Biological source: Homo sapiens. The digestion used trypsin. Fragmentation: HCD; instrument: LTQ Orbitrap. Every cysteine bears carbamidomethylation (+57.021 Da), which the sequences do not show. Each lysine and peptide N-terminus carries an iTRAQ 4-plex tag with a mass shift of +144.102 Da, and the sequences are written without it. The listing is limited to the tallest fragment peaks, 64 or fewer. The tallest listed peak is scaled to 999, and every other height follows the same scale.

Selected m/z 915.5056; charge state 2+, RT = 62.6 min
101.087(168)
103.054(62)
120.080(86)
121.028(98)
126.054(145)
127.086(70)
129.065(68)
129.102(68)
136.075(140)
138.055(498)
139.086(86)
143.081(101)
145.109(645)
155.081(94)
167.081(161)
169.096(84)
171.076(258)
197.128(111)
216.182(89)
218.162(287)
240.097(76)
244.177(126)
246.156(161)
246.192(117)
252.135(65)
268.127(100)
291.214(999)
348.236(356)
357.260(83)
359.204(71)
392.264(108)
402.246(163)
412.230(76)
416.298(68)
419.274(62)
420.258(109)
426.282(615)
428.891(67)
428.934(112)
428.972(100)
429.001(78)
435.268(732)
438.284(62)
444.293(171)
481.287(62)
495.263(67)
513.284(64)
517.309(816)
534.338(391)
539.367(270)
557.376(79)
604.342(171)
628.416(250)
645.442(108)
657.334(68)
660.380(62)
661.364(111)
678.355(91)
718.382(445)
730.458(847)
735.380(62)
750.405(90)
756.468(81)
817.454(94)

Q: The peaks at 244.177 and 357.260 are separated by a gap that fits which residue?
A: Measured gap 113.083 versus residue mass 113.084: a match to leucine or isoleucine (L/I).

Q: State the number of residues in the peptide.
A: Peptide length = 15 residues.

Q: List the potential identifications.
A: VLSLAQEQVGGSPEK (confidence 90%)

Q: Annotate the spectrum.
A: tag ion = 145.11, a1 = 216.18, b1 = 244.18, y1 = 291.21, b2 = 357.26, y2-H2O = 402.25, a3 = 416.30, y2 = 420.26, b3-H2O = 426.28, b3 = 444.29, y3 = 517.31, b4-H2O = 539.37, b4 = 557.38, y4 = 604.34, b5 = 628.42, y5 = 661.36, y6 = 718.38, b6 = 756.47, y7 = 817.45

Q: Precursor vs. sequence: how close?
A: The expected m/z is 915.5142, making the error -9.4 ppm.

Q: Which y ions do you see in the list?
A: y1, y2, y3, y4, y5, y6 and y7.

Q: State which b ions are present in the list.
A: b1, b2, b3, b4, b5 and b6.

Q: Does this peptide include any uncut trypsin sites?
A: None present.